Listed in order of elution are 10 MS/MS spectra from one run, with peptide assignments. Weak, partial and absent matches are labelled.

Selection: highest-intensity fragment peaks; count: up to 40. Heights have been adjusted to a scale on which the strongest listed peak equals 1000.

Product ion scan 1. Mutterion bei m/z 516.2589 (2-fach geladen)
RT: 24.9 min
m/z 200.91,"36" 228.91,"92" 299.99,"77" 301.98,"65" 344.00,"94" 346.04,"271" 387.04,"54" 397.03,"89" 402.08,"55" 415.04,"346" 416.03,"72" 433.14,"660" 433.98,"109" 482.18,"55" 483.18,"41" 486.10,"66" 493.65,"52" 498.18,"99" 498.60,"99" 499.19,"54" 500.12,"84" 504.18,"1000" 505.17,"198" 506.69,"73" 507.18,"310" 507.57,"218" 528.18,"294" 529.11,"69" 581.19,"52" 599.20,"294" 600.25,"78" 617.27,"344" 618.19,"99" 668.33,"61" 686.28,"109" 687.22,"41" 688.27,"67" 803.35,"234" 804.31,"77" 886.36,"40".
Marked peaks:
m/z 346.04: y3
m/z 433.14: y4
m/z 504.18: y5
m/z 617.27: y6
m/z 688.27: y7
m/z 803.35: y8
m/z 402.08: y8^2+
m/z 228.91: b2
m/z 344.00: b3
m/z 415.04: b4
m/z 528.18: b5
m/z 599.20: b6
m/z 686.28: b7
m/z 486.10: y5-H2O
m/z 397.03: b4-H2O
m/z 581.19: b6-H2O
m/z 668.33: b7-H2O
m/z 200.91: a2
m/z 387.04: a4
m/z 507.18: prec-H2O^2+
m/z 433.98: y4 iso1
m/z 505.17: y5 iso1
m/z 529.11: b5 iso1
m/z 618.19: y6 iso1
m/z 687.22: b7 iso1
m/z 804.31: y8 iso1
Candidates:
#1 LDDALASGNR (0.99)
Calculated monoisotopic mass: 1030.5043 Da; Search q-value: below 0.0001; Neutral mass: 1030.503 Da; Order not fixed by the main ion series: L1-D2, G8-R10

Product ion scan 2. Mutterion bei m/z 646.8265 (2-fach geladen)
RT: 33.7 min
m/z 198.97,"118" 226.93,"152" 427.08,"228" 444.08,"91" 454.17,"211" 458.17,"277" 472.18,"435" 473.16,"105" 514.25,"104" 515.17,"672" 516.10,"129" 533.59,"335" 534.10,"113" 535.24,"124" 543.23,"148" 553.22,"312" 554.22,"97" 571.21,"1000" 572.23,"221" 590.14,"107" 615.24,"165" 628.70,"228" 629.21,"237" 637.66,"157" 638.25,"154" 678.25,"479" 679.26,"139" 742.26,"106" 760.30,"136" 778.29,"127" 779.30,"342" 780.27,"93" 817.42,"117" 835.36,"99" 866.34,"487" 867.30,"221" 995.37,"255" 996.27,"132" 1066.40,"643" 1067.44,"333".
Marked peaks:
m/z 458.17: y4
m/z 515.17: y5
m/z 678.25: y6
m/z 779.30: y7
m/z 866.34: y8
m/z 995.37: y9
m/z 1066.40: y10
m/z 533.59: y10^2+
m/z 590.14: y11^2+
m/z 427.08: b4
m/z 514.25: b5
m/z 615.24: b6
m/z 778.29: b7
m/z 835.36: b8
m/z 760.30: b7-H2O
m/z 817.42: b8-H2O
m/z 198.97: a2
m/z 637.66: prec-H2O^2+
m/z 516.10: y5 iso1
m/z 679.26: y6 iso1
m/z 780.27: y7 iso1
m/z 867.30: y8 iso1
m/z 996.27: y9 iso1
m/z 1067.44: y10 iso1
Candidates:
#1 LLAESTYGGPER (0.99)
Calculated monoisotopic mass: 1291.6408 Da; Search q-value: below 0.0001; Neutral mass: 1291.638 Da; Order not fixed by the main ion series: G9-R12

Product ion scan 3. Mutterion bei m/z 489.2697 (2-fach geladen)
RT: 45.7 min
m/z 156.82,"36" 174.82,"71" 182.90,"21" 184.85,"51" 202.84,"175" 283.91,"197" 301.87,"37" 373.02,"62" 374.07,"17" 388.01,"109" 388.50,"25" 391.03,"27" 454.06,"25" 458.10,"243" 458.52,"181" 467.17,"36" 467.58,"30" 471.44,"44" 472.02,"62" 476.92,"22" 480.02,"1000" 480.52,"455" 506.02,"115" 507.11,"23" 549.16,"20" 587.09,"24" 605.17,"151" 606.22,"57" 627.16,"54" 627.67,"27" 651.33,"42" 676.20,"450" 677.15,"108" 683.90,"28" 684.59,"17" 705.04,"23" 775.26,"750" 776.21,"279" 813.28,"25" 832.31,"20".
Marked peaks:
m/z 391.03: y3
m/z 506.02: y4
m/z 605.17: y5
m/z 676.20: y6
m/z 775.26: y7
m/z 388.01: y7^2+
m/z 202.84: b2
m/z 301.87: b3
m/z 472.02: b5
m/z 184.85: b2-H2O
m/z 283.91: b3-H2O
m/z 454.06: b5-H2O
m/z 813.28: b8-H2O
m/z 174.82: a2
m/z 480.02: prec-H2O^2+
m/z 507.11: y4 iso1
m/z 606.22: y5 iso1
m/z 677.15: y6 iso1
m/z 776.21: y7 iso1
Candidates:
#1 TTVAVDMLK (0.99)
Calculated monoisotopic mass: 976.5263 Da; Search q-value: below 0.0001; Neutral mass: 976.525 Da; Order not fixed by the main ion series: M7-K9

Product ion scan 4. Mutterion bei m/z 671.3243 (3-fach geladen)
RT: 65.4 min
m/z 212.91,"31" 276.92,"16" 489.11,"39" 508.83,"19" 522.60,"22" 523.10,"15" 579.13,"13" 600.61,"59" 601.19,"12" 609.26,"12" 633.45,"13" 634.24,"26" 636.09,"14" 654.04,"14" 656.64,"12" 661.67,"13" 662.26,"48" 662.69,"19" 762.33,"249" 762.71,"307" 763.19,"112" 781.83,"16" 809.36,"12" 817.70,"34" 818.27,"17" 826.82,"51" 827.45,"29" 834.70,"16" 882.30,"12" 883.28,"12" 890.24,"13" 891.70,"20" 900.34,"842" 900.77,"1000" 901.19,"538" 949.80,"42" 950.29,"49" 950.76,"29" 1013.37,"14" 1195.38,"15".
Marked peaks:
m/z 762.71: y13^2+
m/z 826.82: y14^2+
m/z 900.77: y15^2+
m/z 600.61: y15^3+
m/z 950.29: y16^2+
m/z 212.91: b2
m/z 489.11: b4
Candidates:
#1 IVFEPNPEGDEFKFESK (0.90)
Calculated monoisotopic mass: 2010.9575 Da; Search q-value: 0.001; Neutral mass: 2010.951 Da; Order not fixed by the main ion series: P5-K17

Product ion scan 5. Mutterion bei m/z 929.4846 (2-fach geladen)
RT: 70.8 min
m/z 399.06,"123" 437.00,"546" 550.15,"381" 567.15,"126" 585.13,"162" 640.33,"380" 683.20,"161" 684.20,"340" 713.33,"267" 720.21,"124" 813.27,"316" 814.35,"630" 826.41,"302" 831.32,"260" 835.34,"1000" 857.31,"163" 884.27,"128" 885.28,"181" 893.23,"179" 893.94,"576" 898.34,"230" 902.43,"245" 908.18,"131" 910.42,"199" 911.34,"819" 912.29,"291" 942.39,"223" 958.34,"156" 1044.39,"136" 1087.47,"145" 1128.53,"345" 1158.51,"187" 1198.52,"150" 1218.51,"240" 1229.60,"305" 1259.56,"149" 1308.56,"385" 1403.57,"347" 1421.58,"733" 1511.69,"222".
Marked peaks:
m/z 640.33: y6
m/z 857.31: y8
m/z 958.34: y9
m/z 1087.47: y10
m/z 1158.51: y11
m/z 1259.56: y12
m/z 1218.51: b12
m/z 1511.69: b15
Candidates:
#1 TLGIDVTAETGC[+57.0215]PPVTVK (0.90)
Calculated monoisotopic mass: 1856.9554 Da; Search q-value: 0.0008; Neutral mass: 1856.955 Da; Order not fixed by the main ion series: T1-V6, G11-C12, P13-V15, T16-K18

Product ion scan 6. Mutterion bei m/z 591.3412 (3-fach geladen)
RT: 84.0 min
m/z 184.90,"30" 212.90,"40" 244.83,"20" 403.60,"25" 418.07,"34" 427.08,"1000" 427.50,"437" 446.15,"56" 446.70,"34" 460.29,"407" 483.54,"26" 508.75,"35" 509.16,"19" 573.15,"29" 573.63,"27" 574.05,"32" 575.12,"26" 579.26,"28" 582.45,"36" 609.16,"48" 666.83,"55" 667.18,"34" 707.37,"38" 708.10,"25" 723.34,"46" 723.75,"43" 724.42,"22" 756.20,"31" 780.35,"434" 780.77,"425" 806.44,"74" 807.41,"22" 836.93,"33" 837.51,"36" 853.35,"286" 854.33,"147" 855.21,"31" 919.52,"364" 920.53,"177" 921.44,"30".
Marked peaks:
m/z 609.16: y5
m/z 756.20: y6
m/z 853.35: y7
m/z 427.08: y7^2+
m/z 666.83: y11^2+
m/z 723.34: y12^2+
m/z 780.35: y13^2+
m/z 836.93: y14^2+
m/z 806.44: b7
m/z 403.60: b7^2+
m/z 919.52: b8
m/z 460.29: b8^2+
m/z 508.75: b9^2+
m/z 582.45: b10^2+
m/z 579.26: b5-NH3
m/z 807.41: b7 iso1
m/z 854.33: y7 iso1
m/z 920.53: b8 iso1
Candidates:
#1 VLNIRPLIPFSPYDK (0.99)
Calculated monoisotopic mass: 1771.0032 Da; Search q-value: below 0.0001; Neutral mass: 1771.002 Da; Order not fixed by the main ion series: R5-L7, S11-K15

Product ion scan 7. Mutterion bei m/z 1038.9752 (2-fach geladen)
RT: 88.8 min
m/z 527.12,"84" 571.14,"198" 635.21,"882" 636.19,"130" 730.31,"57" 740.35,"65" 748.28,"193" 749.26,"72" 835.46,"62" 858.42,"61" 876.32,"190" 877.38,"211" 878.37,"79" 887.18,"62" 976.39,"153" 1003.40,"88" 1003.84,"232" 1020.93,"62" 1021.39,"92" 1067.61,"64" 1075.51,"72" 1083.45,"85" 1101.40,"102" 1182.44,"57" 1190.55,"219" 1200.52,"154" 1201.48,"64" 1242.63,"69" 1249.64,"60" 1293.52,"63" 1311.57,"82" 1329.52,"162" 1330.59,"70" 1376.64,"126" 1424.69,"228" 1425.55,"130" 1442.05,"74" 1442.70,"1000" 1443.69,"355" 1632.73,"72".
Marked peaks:
m/z 635.21: y5
m/z 748.28: y6
m/z 877.38: y7
m/z 976.39: y8
m/z 1075.51: y9
m/z 1190.55: y10
m/z 1376.64: y11
m/z 1632.73: y14
m/z 1101.40: b10
m/z 1200.52: b11
m/z 1329.52: b12
m/z 1442.70: b13
m/z 730.31: y6-H2O
m/z 1083.45: b10-H2O
m/z 1182.44: b11-H2O
m/z 1311.57: b12-H2O
m/z 1424.69: b13-H2O
m/z 636.19: y5 iso1
m/z 749.26: y6 iso1
m/z 878.37: y7 iso1
m/z 1201.48: b11 iso1
m/z 1330.59: b12 iso1
m/z 1425.55: b13-H2O iso1
m/z 1443.69: b13 iso1
Candidates:
#1 DESLGAQWDVVEIPEDM[+15.9949]K (0.90)
Calculated monoisotopic mass: 2075.9358 Da; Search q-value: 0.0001; Neutral mass: 2075.936 Da; Order not fixed by the main ion series: D1-L4, G5-Q7, P14-K18

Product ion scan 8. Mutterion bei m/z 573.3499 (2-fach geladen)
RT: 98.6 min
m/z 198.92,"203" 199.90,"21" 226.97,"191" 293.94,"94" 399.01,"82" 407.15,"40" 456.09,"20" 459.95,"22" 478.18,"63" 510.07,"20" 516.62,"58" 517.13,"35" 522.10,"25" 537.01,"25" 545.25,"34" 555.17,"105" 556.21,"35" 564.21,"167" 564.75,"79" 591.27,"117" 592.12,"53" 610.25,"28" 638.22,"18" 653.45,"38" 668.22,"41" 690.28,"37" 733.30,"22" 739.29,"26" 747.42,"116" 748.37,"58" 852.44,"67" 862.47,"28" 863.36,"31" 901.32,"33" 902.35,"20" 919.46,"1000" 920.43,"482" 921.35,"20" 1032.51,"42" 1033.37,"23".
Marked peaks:
m/z 293.94: y2
m/z 407.15: y3
m/z 478.18: y4
m/z 591.27: y5
m/z 690.28: y6
m/z 747.42: y7
m/z 862.47: y8
m/z 919.46: y9
m/z 1032.51: y10
m/z 516.62: y10^2+
m/z 226.97: b2
m/z 399.01: b4
m/z 456.09: b5
m/z 555.17: b6
m/z 668.22: b7
m/z 739.29: b8
m/z 852.44: b9
m/z 901.32: y9-H2O
m/z 198.92: a2
m/z 564.21: prec-H2O^2+
m/z 556.21: b6 iso1
m/z 592.12: y5 iso1
m/z 748.37: y7 iso1
m/z 920.43: y9 iso1
m/z 1033.37: y10 iso1
Candidates:
#1 LIGDGVLAIFK (0.99)
Calculated monoisotopic mass: 1144.6856 Da; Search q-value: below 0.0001; Neutral mass: 1144.685 Da; Order not fixed by the main ion series: F10-K11

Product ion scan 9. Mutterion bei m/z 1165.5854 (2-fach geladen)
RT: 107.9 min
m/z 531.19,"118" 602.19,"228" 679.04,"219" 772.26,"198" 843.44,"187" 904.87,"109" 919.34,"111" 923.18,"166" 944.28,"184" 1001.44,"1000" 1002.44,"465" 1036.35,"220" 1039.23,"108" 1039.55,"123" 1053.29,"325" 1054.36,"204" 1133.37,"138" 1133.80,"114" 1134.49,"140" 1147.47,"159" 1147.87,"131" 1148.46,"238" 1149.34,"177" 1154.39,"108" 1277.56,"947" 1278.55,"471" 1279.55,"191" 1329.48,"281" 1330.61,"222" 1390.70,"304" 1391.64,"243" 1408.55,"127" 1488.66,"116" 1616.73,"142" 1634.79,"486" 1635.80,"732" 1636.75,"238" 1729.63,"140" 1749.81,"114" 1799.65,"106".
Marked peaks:
m/z 531.19: y5
m/z 602.19: y6
m/z 772.26: y8
m/z 843.44: y9
m/z 944.28: y10
m/z 1001.44: y11
m/z 1277.56: y13
m/z 1390.70: y14
m/z 1634.79: y16
m/z 1053.29: b9
m/z 1329.48: b11
m/z 1799.65: b17
m/z 1147.47: y12-NH3
m/z 1616.73: y16-H2O
m/z 679.04: b6-NH3
m/z 923.18: b8-NH3
m/z 1036.35: b9-NH3
m/z 1148.46: b10-H2O
m/z 1002.44: y11 iso1
m/z 1054.36: b9 iso1
m/z 1278.55: y13 iso1
m/z 1330.61: b11 iso1
m/z 1391.64: y14 iso1
Candidates:
#1 VGYDM[+15.9949]NPFLLYGTAGLAIGDVK (0.45)
#2 VGYDM[+15.9949]NPFLLYGTAGLALGDVK (0.45)
The sequence fits with Ile and with Leu.
Neutral mass: 2329.156 Da

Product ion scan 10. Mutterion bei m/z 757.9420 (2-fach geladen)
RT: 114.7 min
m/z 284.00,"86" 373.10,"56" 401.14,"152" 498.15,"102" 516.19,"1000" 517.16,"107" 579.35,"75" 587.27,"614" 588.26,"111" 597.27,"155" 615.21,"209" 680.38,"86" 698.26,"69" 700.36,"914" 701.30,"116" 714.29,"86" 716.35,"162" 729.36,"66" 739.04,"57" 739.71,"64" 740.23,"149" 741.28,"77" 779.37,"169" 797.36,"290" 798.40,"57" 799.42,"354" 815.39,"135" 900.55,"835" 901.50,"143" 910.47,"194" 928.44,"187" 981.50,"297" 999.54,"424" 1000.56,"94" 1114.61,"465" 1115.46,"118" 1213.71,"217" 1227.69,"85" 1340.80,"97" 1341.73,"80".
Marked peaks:
m/z 587.27: y5
m/z 700.36: y6
m/z 799.42: y7
m/z 900.55: y8
m/z 999.54: y9
m/z 1114.61: y10
m/z 1213.71: y11
m/z 615.21: b6
m/z 716.35: b7
m/z 815.39: b8
m/z 928.44: b9
m/z 1227.69: b12
m/z 1340.80: b13
m/z 284.00: b3-H2O
m/z 498.15: b5-H2O
m/z 597.27: b6-H2O
m/z 698.26: b7-H2O
m/z 797.36: b8-H2O
m/z 910.47: b9-H2O
m/z 373.10: a4
m/z 401.14: b4 or y3
m/z 516.19: b5 or y4
m/z 981.50: b10-H2O or y9-H2O
m/z 588.26: y5 iso1
m/z 701.30: y6 iso1
m/z 798.40: b8-H2O iso1
m/z 901.50: y8 iso1
m/z 1000.56: y9 iso1
m/z 1115.46: y10 iso1
m/z 1341.73: b13 iso1
Candidates:
#1 TSIVDVTVLADLLR (0.99)
Calculated monoisotopic mass: 1513.8716 Da; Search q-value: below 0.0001; Neutral mass: 1513.869 Da; Order not fixed by the main ion series: T1-I3, A10-L12

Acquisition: The sample material stems from Rhizobium cf. leguminosarum. Sample details: material: whole cell lysate; treatment: sulfoquinovose. Proteins were cut into peptides with trypsin. Recorded with CID fragmentation (instrument: LTQ Orbitrap Elite). Fragment tolerance: 0.5 m/z.